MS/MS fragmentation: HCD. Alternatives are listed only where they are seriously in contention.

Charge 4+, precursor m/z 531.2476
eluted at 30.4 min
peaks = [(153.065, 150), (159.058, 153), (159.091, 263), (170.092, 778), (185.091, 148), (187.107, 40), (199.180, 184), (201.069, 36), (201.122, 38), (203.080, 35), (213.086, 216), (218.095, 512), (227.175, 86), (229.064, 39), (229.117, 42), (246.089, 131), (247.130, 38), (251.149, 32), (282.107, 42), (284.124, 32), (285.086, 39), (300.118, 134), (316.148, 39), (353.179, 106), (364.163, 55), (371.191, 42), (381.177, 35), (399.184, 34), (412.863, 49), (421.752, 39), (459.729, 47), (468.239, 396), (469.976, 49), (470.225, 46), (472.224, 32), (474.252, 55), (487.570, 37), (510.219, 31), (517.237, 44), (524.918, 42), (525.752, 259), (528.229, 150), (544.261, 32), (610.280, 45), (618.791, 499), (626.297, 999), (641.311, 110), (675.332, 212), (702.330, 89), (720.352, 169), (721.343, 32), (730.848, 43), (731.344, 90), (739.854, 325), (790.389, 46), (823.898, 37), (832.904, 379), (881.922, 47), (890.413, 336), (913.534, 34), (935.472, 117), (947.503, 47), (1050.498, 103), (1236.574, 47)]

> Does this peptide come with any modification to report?
No, there is none to report.

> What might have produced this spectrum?
NMPDSVEIWDSKNNKCGKG (confidence 99%)

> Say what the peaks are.
m/z 626.297: y(17)(3+)
m/z 218.095: a(2)
m/z 618.791: y(11)(2+)
m/z 468.239: y(9)(2+)
m/z 832.904: y(15)(2+)
m/z 890.413: y(16)(2+)
m/z 739.854: y(13)(2+)
m/z 159.091: immonium W
m/z 525.752: y(10)(2+)
m/z 213.086: int. PD
m/z 675.332: y(12)(2+)
m/z 528.229: int. PDSVE
m/z 185.091: int. PD-CO
m/z 300.118: int. PDS
m/z 246.089: b(2)
m/z 935.472: y(9)
m/z 641.311: int. PDSVEI
m/z 1050.498: y(10)
m/z 731.344: y(13)-NH3(2+)
m/z 364.163: y(4)
m/z 412.863: y(11)(3+)
m/z 469.976: y(17)(4+)
m/z 459.729: y(9)-NH3(2+)
m/z 1236.574: y(11)
m/z 470.225: y(17)(4+) M+1
m/z 610.280: y(11)-NH3(2+)
m/z 517.237: y(10)-NH3(2+)
m/z 730.848: y(13)-H2O(2+)
m/z 282.107: int. PDS-H2O
m/z 229.117: int. VE
m/z 187.107: y(2)-NH3
m/z 229.064: b(2)-NH3
m/z 316.148: int. SVE
m/z 201.122: int. VE-CO
m/z 823.898: y(15)-H2O(2+)
m/z 399.184: int. PDSV